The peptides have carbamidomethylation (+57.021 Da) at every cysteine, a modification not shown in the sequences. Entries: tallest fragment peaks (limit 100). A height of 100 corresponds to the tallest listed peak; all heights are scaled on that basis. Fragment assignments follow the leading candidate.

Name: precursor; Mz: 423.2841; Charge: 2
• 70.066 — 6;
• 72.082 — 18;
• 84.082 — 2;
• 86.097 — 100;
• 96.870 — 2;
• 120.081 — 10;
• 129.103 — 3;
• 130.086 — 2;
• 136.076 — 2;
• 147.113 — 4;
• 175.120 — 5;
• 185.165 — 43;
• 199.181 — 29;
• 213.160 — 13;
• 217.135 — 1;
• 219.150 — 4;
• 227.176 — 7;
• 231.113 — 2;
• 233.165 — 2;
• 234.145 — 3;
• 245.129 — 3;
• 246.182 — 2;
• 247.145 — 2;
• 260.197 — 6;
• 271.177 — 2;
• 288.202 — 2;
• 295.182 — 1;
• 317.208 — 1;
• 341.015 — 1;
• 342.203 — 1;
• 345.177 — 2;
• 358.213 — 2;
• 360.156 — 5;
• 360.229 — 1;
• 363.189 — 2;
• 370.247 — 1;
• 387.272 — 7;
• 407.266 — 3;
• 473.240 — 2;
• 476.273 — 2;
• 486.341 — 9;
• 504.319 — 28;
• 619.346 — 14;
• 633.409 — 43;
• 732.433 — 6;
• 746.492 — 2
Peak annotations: 72.08 V immonium, 86.10 L/I immonium, 120.08 F immonium, 175.12 y1, 185.17 a2, 213.16 b2, 219.15 int. FV-CO, 247.15 int. FV, 271.18 y2-NH3, 288.20 y2, 317.21 y5²⁺, 360.23 b3, 370.25 y3-NH3, 387.27 y3, 486.34 y4, 633.41 y5, 746.49 y6
Peptide matches:
  VIFVVLR - 0.99
PTMs: none; Molecular formula: C42H72N10O8; Monoisotopic mass: 844.5535 Da; Backbone bonds with an ion: 6 of 6; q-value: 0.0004; Protein's organism: Saccharomyces cerevisiae

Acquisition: Origin (species): Saccharomyces cerevisiae. Experimental condition: treatment: anti-FLAG pull-down (bait Xrn1-FLAG); extract: SDS-PAGE in-gel tryptic digest. Peptides were generated by digestion with trypsin. Fragmentation was carried out by HCD, with Q Exactive as the instrument.